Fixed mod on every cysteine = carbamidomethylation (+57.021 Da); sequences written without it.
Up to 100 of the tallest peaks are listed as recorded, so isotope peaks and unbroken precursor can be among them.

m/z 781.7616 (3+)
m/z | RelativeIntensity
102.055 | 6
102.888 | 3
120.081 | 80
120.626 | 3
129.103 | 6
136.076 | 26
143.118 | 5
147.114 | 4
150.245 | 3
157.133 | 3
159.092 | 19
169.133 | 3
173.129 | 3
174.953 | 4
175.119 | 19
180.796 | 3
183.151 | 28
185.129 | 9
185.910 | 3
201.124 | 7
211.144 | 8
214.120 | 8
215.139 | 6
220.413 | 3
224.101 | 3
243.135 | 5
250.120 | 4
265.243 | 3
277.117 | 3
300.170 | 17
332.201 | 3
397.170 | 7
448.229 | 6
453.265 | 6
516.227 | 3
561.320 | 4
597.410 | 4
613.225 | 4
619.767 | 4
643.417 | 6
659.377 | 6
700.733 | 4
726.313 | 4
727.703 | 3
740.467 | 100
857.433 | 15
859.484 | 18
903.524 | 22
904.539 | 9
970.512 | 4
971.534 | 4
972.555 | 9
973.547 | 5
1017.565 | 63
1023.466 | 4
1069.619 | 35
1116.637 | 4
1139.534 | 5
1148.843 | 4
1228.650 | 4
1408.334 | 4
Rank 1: LAFEADPLLEGAVNYPIELLR [99%]
PTMs: none; Formula: C109H171N25O32; Mass error: +4.6 ppm; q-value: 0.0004; Taxon: Trypanosoma brucei; Neutral mass: 2342.263 Da; Residues the ladder does not order: L1-A2, E4-L8, E10-A12, I17-L20
Fragment matches: 102.055: Imm-E, 120.081: Imm-F, 136.076: Imm-Y, 157.133: a2, 175.119: y1, 183.151: int. PL-28, 185.129: b2, 211.144: int. PL, 214.120: int. VN, 215.139: int. LE-28, 243.135: int. LE, 277.117: int. FE, 332.201: b3, 643.417: y5, 740.467: y6, 857.433: b8, 903.524: y7, 970.512: b9, 1017.565: y8, 1116.637: y9

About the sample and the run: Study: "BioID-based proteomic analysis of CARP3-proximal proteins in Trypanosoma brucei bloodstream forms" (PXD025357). In terms of species, the sample is from Trypanosoma brucei. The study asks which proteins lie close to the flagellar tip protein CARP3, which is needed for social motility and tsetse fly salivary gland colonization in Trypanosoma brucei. The sample: material: cells; time: bloodstream form. The proteins underwent trypsin digestion. What were the spectra measured on? Q Exactive. Processing: isotope clusters collapsed and converted to charge 1; other peaks left as measured.